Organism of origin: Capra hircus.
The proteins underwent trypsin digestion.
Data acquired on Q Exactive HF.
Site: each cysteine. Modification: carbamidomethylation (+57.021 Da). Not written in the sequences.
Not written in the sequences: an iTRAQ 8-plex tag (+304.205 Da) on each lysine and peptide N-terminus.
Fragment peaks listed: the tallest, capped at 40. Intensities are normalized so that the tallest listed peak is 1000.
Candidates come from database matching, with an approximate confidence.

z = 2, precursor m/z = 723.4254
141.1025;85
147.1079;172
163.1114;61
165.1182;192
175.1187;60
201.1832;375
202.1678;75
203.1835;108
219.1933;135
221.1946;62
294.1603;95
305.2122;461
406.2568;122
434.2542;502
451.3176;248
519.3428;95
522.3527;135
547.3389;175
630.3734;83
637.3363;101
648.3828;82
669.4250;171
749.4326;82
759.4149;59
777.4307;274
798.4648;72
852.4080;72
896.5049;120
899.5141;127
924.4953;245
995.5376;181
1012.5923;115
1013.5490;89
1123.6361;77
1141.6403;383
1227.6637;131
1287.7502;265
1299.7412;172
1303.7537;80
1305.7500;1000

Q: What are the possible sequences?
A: ELTEFAK - confident

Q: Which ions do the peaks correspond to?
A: 451.3176 y1; 522.3527 y2; 669.4250 y3; 798.4648 y4; 899.5141 y5; 1012.5923 y6; 434.2542 b1; 547.3389 b2; 648.3828 b3; 777.4307 b4; 924.4953 b5; 995.5376 b6; 630.3734 b3-H2O; 759.4149 b4-H2O; 406.2568 a1; 519.3428 a2; 749.4326 a4; 896.5049 a5; 305.2122 whole tag

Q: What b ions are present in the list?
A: b1, b2, b3, b4, b5 and b6.

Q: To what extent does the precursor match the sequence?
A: m/z (calc) = 723.4266; error = -1.7 ppm.

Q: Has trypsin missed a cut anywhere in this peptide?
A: Count: 0.

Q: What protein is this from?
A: Albumin (ALB, P02769, Bos taurus), residues 69 to 75 (shared; other genes: 10).